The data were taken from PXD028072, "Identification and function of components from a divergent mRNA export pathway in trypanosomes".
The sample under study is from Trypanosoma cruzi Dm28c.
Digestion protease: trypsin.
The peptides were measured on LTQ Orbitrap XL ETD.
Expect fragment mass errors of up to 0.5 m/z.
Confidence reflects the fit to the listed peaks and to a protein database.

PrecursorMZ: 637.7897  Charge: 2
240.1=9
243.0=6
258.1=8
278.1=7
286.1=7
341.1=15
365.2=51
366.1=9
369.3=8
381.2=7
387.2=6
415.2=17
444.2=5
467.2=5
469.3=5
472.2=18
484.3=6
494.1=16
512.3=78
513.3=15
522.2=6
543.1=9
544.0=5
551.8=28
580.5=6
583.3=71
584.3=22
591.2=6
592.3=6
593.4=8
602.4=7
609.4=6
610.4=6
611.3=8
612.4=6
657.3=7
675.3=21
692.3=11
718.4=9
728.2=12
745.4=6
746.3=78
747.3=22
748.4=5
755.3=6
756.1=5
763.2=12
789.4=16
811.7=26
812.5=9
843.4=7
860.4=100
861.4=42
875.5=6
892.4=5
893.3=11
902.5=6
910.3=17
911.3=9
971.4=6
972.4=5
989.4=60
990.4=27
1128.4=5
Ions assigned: 278.1 is y2, 365.2 is y3, 512.3 is y4, 583.3 is y5, 746.3 is y6, 860.4 is y7, 989.4 is y8, 551.8 is y9++, 286.1 is b3, 415.2 is b4, 692.3 is b6, 763.2 is b7, 910.3 is b8, 1128.4 is b10, 494.1 is y4-H2O, 728.2 is y6-H2O, 843.4 is y7-NH3, 971.4 is y8-H2O, 675.3 is b6-NH3, 745.4 is b7-H2O, 892.4 is b8-H2O, 893.3 is b8-NH3, 258.1 is a3, 387.2 is a4, 366.1 is y3 isotope, 513.3 is y4 isotope, 584.3 is y5 isotope, 747.3 is y6 isotope, 861.4 is y7 isotope, 911.3 is b8 isotope, 990.4 is y8 isotope
Best hit: N(+0.98)GLENYAFSMK - confident, 98%
Elemental formula: C56H83N13O19S; Monoisotopic mass: 1273.5649 Da; Precursor mass error: -0.0 ppm; Matched intensity: 75%; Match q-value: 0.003; Neutral mass: 1273.565 Da